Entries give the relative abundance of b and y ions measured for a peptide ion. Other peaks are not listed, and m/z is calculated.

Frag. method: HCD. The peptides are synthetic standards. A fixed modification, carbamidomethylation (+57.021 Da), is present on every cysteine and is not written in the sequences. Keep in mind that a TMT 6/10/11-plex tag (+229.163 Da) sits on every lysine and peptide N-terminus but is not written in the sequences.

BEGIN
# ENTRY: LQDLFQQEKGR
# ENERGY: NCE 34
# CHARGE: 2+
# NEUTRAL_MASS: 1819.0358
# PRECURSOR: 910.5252
175.119, 14 y1+
232.140, 9 y2+
343.254, 46 b1+
471.313, 24 b2+
561.317, 3 y7++
586.340, 100 b3+
589.398, 30 y3+
617.859, 50 y8++
675.372, 5 y9++
699.424, 20 b4+
718.441, 9 y4+
739.402, 12 y10++
794.959, 8 b9++
823.469, 14 b10++
846.492, 31 b5+
974.551, 19 b6+
1102.609, 5 b7+
1121.626, 13 y7+
1231.652, 8 b8+
1234.711, 39 y8+
1349.737, 8 y9+
1477.796, 11 y10+
1645.931, 5 b10+
END

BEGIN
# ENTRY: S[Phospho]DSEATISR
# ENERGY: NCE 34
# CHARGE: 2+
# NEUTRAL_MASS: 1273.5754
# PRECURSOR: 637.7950
175.119, 77 y1+
262.151, 26 y2+
375.235, 14 y3+
397.169, 31 b1+
476.283, 18 y4+
512.195, 61 b2+
547.320, 68 y5+
676.362, 13 y6+
728.270, 24 b4+
763.394, 100 y7+
799.307, 22 b5+
878.421, 35 y8+
900.355, 11 b6+
1013.439, 4 b7+
END

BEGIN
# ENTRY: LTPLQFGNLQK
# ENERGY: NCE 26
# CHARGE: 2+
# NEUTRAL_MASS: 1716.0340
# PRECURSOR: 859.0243
343.254, 48 b1+
376.276, 25 y1+
444.302, 100 b2+
504.334, 18 y2+
617.418, 7 y3+
637.377, 16 y9++
654.439, 14 b4+
687.901, 18 y10++
731.461, 7 y4+
782.497, 25 b5+
788.483, 23 y5+
929.566, 14 b6+
935.551, 27 y6+
986.587, 2 b7+
1063.610, 11 y7+
1100.630, 7 b8+
1176.694, 2 y8+
1213.714, 9 b9+
1273.747, 82 y9+
1341.773, 11 b10+
1374.794, 32 y10+
END